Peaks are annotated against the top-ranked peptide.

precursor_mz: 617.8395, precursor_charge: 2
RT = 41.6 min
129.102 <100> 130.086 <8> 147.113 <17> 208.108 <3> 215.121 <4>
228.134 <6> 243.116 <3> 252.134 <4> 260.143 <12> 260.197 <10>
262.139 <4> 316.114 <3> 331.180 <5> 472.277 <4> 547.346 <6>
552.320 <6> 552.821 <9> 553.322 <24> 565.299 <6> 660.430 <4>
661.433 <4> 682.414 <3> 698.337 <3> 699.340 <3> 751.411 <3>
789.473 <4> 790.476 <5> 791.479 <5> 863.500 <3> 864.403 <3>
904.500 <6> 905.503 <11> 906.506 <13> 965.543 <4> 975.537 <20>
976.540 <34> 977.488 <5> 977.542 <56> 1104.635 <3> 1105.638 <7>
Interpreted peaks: 147.113 [y1 +K]; 260.197 [y2 +I]; 547.346 [y5 +SSI]; 660.430 [y6 +I]; 789.473 [y7 +E]; 904.500 [y8 +D]; 975.537 [y9 +A]; 552.320 [y10²⁺ +K]; 260.143 [b2 +MK]; 331.180 [b3 +A]; 129.102 [y1-H2O]; 130.086 [y1-NH3]; 243.116 [b2-NH3]; 316.114 [ADE internal]
Best hit: MKADEISSIIK
Conf.: 99%
Lower-ranked matches: nothing close
Mass error: +0.5 ppm; Explained intensity: 47%; Bonds covered: 8 of 10; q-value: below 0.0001; Precursor neutral mass: 1233.664 Da; Stretches of unproven order: S7-I9

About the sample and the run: The study's record names Sulfurospirillum multivorans and Sulfurospirillum cavolei NBRC 109482. Sample details: material: cells; extract: crude extract, short SDS gel cleanup. Proteolysis: trypsin. The instrument was Orbitrap Fusion, and the fragmentation method was HCD.